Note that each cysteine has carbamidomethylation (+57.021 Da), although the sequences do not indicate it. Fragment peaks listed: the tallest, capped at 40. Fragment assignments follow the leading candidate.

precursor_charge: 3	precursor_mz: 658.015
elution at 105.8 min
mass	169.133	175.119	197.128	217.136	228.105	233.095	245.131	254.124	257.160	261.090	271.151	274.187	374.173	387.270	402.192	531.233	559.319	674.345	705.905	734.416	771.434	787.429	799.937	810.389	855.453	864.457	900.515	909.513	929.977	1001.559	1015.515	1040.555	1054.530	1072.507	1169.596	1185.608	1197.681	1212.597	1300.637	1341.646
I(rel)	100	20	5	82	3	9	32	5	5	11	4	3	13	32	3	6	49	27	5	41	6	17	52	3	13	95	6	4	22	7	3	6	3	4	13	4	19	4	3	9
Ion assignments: 169.133 (PV-CO internal) | 175.119 (y_1) | 197.128 (PV internal) | 217.136 (a_2) | 233.095 (ME-CO internal) | 245.131 (b_2) | 257.160 (y_2-NH3) | 261.090 (ME internal) | 271.151 (GGR internal) | 274.187 (y_2) | 374.173 (b_3) | 387.270 (y_3) | 402.192 (MGGR internal) | 559.319 (y_5) | 674.345 (y_6) | 705.905 (y_13++) | 734.416 (y_14++) | 787.429 (y_7) | 799.937 (y_15++) | 855.453 (y_16-H2O++) | 864.457 (y_16++) | 900.515 (y_8) | 929.977 (y_17++) | 1001.559 (y_9) | 1185.608 (b_11) | 1197.681 (y_11)
First choice: LMEMGGRPVTLLDGDIVR 99%
Chemical formula: C84H146N24O26S2
Calculated mass: 1971.0282 Da
Cleavages seen: 14 of 17
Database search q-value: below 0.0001
Protein: Adenylyl-sulfate kinase (sat, Q5LV02)
Residues: 417-434
Observed mass: 1971.023 Da

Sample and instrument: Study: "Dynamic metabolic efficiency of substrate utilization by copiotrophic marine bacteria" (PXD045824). The study covers Alteromonas macleodii and Ruegeria pomeroyi DSS-3. Conditions of this sample: strain: DSS-3; material: cells; medium: acetate. The protein sample was treated with trypsin for digestion. MS instrument: Orbitrap Fusion.